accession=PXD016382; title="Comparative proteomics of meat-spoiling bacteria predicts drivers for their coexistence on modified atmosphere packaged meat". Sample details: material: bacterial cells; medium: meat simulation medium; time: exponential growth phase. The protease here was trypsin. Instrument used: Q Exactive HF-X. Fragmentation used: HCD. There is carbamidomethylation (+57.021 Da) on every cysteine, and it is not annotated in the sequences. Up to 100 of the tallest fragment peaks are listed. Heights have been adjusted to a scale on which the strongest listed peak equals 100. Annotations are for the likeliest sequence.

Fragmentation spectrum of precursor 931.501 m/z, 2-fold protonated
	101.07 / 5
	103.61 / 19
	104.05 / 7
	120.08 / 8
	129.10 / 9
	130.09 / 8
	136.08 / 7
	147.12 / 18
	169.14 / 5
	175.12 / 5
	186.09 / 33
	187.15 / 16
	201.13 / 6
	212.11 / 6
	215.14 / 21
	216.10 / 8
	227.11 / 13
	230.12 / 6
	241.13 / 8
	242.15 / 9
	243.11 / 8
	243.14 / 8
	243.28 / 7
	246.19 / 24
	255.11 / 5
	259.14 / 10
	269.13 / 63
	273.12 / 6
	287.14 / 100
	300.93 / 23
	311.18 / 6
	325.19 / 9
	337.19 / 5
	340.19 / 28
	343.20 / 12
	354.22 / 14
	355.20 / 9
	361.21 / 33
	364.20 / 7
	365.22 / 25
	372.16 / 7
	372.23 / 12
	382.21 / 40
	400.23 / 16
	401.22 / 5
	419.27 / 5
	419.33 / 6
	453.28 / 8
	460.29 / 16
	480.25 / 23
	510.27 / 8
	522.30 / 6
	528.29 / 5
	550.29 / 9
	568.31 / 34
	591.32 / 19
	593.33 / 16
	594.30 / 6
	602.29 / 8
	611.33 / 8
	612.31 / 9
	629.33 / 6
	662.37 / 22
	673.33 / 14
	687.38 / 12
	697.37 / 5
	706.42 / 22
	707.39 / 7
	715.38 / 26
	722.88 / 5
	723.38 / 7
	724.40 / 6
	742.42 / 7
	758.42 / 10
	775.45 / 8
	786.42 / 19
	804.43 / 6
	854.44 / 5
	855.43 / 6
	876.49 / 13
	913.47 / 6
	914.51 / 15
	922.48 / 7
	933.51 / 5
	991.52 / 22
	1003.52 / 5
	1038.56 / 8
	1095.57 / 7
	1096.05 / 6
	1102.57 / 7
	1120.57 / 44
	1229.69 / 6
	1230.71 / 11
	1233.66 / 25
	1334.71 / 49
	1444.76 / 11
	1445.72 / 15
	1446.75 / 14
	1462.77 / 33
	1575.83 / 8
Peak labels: 147.12 (y1), 246.19 (y2), 361.21 (y3), 460.29 (y4), 591.32 (y5), 662.37 (y6), 775.45 (y7), 876.49 (y8), 991.52 (y9), 1120.57 (y10), 1233.66 (y11), 1334.71 (y12), 1462.77 (y13), 186.09 (b2), 287.14 (b3), 400.23 (b4), 528.29 (b5), 629.33 (b6), 742.42 (b7), 129.10 (y1-H2O), 130.09 (y1-NH3), 343.20 (y3-H2O), 758.42 (y7-NH3), 1102.57 (y10-H2O), 1444.76 (y13-H2O), 722.88 (y13-H2O²⁺), 723.38 (y13-NH3²⁺), 269.13 (b3-H2O), 382.21 (b4-H2O), 510.27 (b5-H2O), 611.33 (b6-H2O), 612.31 (b6-NH3), 724.40 (b7-H2O), 854.44 (b8-NH3), 259.14 (a3), 372.23 (a4), 922.48 (precursor-H2O²⁺), 187.15 (internal-TI-CO), 212.11 (internal-QT-H2O), 215.14 (internal-TI), 216.10 (internal-NT), 230.12 (internal-QT), 242.15 (internal-IQ), 243.14 (internal-LE), 101.07 (imm Q), 104.05 (imm M)
Likeliest peptide: ANTIQTLEDTLAMVDVK, probability 99%
Modified residues: none
Bonds covered: 15 of 16
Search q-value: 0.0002
Order not shown by the fragments: A1-N2